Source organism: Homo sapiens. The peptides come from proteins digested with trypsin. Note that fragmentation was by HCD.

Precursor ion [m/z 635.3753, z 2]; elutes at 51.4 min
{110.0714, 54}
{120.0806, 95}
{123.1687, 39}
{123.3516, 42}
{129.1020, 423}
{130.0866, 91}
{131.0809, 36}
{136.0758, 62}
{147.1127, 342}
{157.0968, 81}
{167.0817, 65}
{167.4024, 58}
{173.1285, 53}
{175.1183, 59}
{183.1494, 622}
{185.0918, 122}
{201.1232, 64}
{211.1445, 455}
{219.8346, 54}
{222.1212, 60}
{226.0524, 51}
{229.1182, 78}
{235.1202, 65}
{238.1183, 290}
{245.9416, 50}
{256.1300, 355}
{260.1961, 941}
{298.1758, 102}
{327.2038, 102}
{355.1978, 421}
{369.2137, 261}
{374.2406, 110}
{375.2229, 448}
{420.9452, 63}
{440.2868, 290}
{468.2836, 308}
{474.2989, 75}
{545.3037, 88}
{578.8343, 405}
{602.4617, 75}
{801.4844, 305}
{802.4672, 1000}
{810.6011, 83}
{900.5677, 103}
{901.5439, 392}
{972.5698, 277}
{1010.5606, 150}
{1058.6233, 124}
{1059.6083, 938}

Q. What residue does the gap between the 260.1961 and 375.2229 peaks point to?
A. The gap comes to 115.0268. The residue that fits is asparagine (N) with deamidation, residue mass 115.0269.

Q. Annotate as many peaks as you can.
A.
mz,ion
129.1020,y1-H2O
130.0866,y1-NH3
147.1127,y1
157.0968,int PS-CO
167.0817,int PS-H2O
183.1494,a2
185.0918,int PS
201.1232,int N(deam)L-CO
211.1445,b2
229.1182,int N(deam)L
238.1183,int PSA-H2O
256.1300,int PSA
260.1961,y2
298.1758,b3
355.1978,int PSAV
369.2137,b4
375.2229,y3
440.2868,a5
468.2836,b5
474.2989,y4
578.8343,y11²⁺
802.4672,y7
901.5439,y8
972.5698,y9
1010.5606,b10
1059.6083,y10

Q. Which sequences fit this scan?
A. LPSAVSQLVN(deam)LK
Est. probability: 0.98

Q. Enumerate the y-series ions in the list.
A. y1, y2, y3, y4, y7, y8, y9, y10 and y11.

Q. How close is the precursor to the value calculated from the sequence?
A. Theoretical m/z 635.3743; mass error +1.6 ppm.

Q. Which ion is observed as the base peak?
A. The identity of the m/z 802.4672 peak is y7: the last 7 residues (SQLVNLK), charge 1+.